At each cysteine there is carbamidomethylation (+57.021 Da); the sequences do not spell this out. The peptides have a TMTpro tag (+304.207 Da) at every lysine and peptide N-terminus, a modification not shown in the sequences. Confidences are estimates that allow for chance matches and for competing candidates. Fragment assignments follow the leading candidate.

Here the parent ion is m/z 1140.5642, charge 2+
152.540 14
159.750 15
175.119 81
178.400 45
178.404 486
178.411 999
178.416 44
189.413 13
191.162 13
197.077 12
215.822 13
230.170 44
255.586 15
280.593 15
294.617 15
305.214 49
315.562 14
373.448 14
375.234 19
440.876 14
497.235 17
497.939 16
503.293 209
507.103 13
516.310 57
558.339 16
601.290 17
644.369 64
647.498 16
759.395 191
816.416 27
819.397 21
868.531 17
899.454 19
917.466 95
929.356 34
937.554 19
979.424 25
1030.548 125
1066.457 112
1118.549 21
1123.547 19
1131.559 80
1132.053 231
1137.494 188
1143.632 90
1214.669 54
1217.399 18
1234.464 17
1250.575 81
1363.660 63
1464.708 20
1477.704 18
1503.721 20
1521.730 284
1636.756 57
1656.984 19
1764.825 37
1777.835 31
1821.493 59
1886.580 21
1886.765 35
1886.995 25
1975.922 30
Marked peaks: 175.119 -> y1; 305.214 -> whole tag; 375.234 -> y3; 503.293 -> y4; 516.310 -> b2; 601.290 -> y5-NH3; 644.369 -> b3; 759.395 -> b4; 816.416 -> b5; 819.397 -> y7; 899.454 -> b6-H2O; 917.466 -> b6; 979.424 -> y8; 1030.548 -> b7; 1066.457 -> y9; 1131.559 -> precursor-H2O(2+); 1132.053 -> precursor-NH3(2+); 1137.494 -> y10; 1143.632 -> b8; 1214.669 -> b9; 1250.575 -> y11; 1363.660 -> y12; 1464.708 -> y13; 1503.721 -> y14-H2O; 1521.730 -> y14; 1636.756 -> y15; 1764.825 -> y16; 1777.835 -> b14
Proposed peptides: {"PNQDGTLIASCSNDQTVR": "99%"}
Elemental formula: C86[13C]7H155N27[15N]2O35S
Precursor mass error: +0.1 ppm
Matched intensity: 51%
Bonds covered: 13 of 17
Taxon: Homo sapiens
Stretches of unproven order: P1-N2, S12-D14, T16-V17

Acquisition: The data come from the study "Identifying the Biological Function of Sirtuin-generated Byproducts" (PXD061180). The sample was taken from Homo sapiens. Sample conditions: strain: HCT116; material: cell lysate; extract: soluble fraction after 48-58 °C heat gradient; multiplexed treatments: water control, O-acetyl-ADP-ribose, ADP-ribose, nicotinamide, NAD, AMP (1 mM each). The digestion used trypsin. MS/MS on Orbitrap Fusion Lumos, fragmentation by HCD.